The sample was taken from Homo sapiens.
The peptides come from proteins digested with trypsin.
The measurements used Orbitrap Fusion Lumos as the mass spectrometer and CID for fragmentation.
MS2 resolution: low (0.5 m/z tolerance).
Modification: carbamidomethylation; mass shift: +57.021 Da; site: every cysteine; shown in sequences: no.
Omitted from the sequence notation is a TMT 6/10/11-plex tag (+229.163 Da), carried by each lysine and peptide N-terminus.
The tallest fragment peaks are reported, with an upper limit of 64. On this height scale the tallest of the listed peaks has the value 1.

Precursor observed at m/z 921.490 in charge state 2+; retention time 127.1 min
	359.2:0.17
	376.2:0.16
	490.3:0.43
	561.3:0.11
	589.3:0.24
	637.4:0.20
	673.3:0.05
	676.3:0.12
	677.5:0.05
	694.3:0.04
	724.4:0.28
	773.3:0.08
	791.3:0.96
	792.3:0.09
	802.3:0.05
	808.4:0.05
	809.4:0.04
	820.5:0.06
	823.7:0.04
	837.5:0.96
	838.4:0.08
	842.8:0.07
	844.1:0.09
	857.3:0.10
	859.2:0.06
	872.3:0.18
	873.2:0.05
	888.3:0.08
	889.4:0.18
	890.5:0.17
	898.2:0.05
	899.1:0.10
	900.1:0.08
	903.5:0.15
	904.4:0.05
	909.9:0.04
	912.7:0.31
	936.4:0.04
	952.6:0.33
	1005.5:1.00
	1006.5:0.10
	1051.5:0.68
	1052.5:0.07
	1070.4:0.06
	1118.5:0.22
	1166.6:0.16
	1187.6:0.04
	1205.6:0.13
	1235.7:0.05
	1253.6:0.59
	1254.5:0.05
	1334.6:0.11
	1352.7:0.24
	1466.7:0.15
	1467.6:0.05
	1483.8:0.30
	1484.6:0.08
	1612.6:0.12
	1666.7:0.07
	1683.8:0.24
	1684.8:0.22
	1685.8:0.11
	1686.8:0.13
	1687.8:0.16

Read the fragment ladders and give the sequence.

Precursor record: m/z 921.490 | charge 2+ | neutral mass 1840.965 Da.

Stepping through the y ions from the C-terminus, beginning from water plus a proton (19.018):
y1 376.2: +357.2 = K(+229.16)
y2 490.3: +114.1 = N
y3 637.4: +147.1 = F
y4 724.4: +87.0 = S
y5 837.5: +113.1 = L/I
y6 952.6: +115.1 = D
y7 1051.5: +98.9 = V
y8 1166.6: +115.1 = D
y9 1253.6: +87.0 = S
y10 1352.7: +99.1 = V
y11 1483.8: +131.1 = M
Beyond the last y ion, up to the whole peptide (MH+): 358.2 = E with the terminal +229.16

b series (read from the N-terminus; start 1.007, a proton):
b1 359.2: +358.2 = E with the terminal +229.16
b3 589.3: +230.1 = maybe D + D, or E + T, or M + V; order not shown
b4 676.3: +87.0 = S
b5 791.3: +115.0 = D
b6 890.5: +99.2 = V
b7 1005.5: +115.0 = D
b8 1118.5: +113.0 = L/I
b9 1205.6: +87.1 = S
b11 1466.7: +261.1 = maybe C(+57.02) + T, or F + N, or M(+15.99) + N; order not shown
MH+ less water exceeds the last b ion by 357.3, corresponding to K(+229.16)

For the matched peptide, EMVSDVDLSFNK, the calculated mass is 1840.965 Da. Telling L from I takes more than these masses.

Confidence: 99%
Fragment assignments: {"376.2": "y1", "490.3": "y2", "637.4": "y3", "724.4": "y4", "837.5": "y5", "952.6": "y6", "1051.5": "y7", "1166.6": "y8", "1253.6": "y9", "1352.7": "y10", "1483.8": "y11", "359.2": "b1", "589.3": "b3", "676.3": "b4", "791.3": "b5", "890.5": "b6", "1005.5": "b7", "1118.5": "b8", "1205.6": "b9", "1466.7": "b11", "820.5": "y5-NH3", "1235.7": "y9-H2O", "773.3": "b5-H2O", "872.3": "b6-H2O", "1187.6": "b9-H2O", "1334.6": "b10-H2O", "561.3": "a3", "912.7": "precursor-H2O^2", "677.5": "b4 isotope", "792.3": "b5 isotope", "838.4": "y5 isotope", "873.2": "b6-H2O isotope", "1006.5": "b7 isotope", "1052.5": "y7 isotope", "1254.5": "y9 isotope", "1467.6": "b11 isotope", "1484.6": "y11 isotope"}